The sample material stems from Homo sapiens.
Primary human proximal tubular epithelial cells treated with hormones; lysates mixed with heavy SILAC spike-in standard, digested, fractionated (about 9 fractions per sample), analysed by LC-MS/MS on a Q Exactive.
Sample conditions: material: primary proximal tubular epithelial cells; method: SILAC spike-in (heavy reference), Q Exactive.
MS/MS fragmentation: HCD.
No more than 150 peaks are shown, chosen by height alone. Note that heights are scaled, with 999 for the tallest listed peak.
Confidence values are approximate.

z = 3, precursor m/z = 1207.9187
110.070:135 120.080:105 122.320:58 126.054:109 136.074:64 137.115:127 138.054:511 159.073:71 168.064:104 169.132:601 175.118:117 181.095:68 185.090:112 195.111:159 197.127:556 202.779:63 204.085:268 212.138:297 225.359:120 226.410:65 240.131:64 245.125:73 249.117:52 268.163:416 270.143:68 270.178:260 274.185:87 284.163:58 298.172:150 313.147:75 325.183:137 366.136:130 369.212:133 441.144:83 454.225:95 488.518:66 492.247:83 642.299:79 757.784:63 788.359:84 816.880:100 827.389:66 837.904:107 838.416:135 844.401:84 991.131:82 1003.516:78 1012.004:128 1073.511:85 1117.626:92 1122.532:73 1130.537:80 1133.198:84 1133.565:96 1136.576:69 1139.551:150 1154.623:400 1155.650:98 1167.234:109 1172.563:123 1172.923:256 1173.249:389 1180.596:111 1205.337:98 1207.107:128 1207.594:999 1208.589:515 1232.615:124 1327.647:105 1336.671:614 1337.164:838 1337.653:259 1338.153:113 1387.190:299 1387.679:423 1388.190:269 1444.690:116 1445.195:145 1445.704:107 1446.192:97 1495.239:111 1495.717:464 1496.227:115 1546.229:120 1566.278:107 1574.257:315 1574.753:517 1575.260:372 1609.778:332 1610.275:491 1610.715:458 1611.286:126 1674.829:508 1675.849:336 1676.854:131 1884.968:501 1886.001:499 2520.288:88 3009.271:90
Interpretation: (ac)-M(ox)TIAGTTDTPTDVTHHPIPSEEDINFILNEVR [fairly confident, 90%]
PTMs: acetylation on the N-terminus and oxidation on M1; Monoisotopic mass: 3620.7305 Da; Explained intensity: 30%; Cleavages seen: 11 of 31; Protein's organism: Homo sapiens; Precursor neutral mass: 3620.734 Da; Order not fixed by the main ion series: M1-I3, G5-T6, P10-H16, P17-I18, P19-D23, I24-E30
Peak labels:
imm(H) 110.070
imm(F) 120.080
y1 175.118
y2 274.185
y14²⁺ 837.904
y9 1117.626
y23-H2O²⁺ 1327.647
y23²⁺ 1336.671
y23²⁺+i 1337.164
y24²⁺ 1387.190
y25²⁺ 1444.690
y25²⁺+i 1445.195
y25²⁺+2i 1445.704
y26²⁺ 1495.239
y28²⁺ 1574.257
y28²⁺+i 1574.753
y28²⁺+2i 1575.260
y29²⁺ 1609.778
y29²⁺+i 1610.275
y14 1674.829
y16 1884.968